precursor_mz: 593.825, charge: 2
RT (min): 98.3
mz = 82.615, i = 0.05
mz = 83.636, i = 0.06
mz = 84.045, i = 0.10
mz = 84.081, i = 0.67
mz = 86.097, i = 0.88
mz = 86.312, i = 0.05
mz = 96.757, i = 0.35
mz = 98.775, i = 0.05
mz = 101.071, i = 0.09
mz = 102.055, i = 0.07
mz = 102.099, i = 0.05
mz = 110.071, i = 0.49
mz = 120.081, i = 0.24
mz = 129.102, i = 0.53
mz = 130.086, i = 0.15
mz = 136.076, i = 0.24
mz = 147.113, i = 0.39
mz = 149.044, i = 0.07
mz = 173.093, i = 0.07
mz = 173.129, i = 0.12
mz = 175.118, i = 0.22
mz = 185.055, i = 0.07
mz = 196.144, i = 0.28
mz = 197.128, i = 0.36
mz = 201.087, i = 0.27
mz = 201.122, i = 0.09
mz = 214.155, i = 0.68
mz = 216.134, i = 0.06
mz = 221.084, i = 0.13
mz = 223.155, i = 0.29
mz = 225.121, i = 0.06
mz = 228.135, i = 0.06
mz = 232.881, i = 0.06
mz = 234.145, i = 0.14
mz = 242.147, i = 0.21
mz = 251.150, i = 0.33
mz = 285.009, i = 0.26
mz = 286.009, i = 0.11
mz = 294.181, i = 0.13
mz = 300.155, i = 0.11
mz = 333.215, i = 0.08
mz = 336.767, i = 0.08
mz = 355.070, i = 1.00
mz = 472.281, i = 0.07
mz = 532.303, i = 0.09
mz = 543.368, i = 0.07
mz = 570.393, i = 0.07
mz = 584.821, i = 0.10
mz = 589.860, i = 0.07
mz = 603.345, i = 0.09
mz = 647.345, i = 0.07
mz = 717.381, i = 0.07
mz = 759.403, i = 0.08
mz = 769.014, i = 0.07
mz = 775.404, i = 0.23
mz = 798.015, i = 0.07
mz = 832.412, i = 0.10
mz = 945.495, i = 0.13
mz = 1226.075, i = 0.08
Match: QILDNAAQVSK
Probability: 99%
Intensity explained: 41%; Cleavages seen: 8 of 10; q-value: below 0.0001; Observed mass: 1185.635 Da
Explained peaks: 86.10 Imm-L/I; 214.16 a2; 84.08 Imm-K-NH3; 129.10 y1-H2O; 147.11 y1; 242.15 b2; 130.09 y1-NH3; 234.15 y2; 945.50 y9; 832.41 y8; 84.05 Imm-Q-NH3; 584.82 prec-H2O^2; 603.35 y6; 532.30 y5; 101.07 a1; 333.22 y3; 717.38 y7; 216.13 y2-H2O; 225.12 b2-NH3

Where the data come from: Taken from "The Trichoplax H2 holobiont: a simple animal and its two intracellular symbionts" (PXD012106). Sample origin: Trichoplax sp. H2. Sample details: material: whole animals. Proteolysis: trypsin. Tandem mass spectra were obtained on Q Exactive by means of HCD fragmentation.